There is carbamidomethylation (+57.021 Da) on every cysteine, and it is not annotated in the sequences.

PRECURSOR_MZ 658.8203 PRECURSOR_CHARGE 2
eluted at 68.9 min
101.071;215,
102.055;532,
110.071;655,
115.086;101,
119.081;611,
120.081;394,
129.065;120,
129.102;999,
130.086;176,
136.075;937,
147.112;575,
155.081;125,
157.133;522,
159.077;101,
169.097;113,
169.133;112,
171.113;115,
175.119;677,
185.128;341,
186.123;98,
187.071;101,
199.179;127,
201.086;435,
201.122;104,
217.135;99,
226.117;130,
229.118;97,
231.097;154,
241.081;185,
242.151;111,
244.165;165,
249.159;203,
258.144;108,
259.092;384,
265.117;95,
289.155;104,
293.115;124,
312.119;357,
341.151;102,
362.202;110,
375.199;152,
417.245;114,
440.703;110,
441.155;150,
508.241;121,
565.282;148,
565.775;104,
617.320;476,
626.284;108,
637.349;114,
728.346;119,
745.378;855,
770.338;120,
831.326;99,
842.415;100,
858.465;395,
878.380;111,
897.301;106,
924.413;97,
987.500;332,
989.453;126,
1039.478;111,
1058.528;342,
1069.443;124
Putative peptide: EEAEIQAELER
P(correct): 99%
Modifications: none
Elemental formula: C54H89N15O23
Calculated mass: 1315.6256 Da
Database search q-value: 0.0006
Peak assignments: 175.119 [y1]; 417.245 [y3]; 617.320 [y5]; 745.378 [y6]; 858.465 [y7]; 987.500 [y8]; 1058.528 [y9]; 259.092 [b2]; 728.346 [y6-NH3]; 241.081 [b2-H2O]; 312.119 [b3-H2O]; 441.155 [b4-H2O]; 102.055 [a1]; 231.097 [a2]; 101.071 [Imm-Q]

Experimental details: The sample derives from Mus musculus. Sample details: strain: Pkd1 flox/flox; Pax8rtTA; TetOCre; material: primary kidney cell culture; extract: anti-Anks3 immunoprecipitate, 75 kDa gel band. The proteins were cleaved with trypsin. Instrument used: Q Exactive Plus.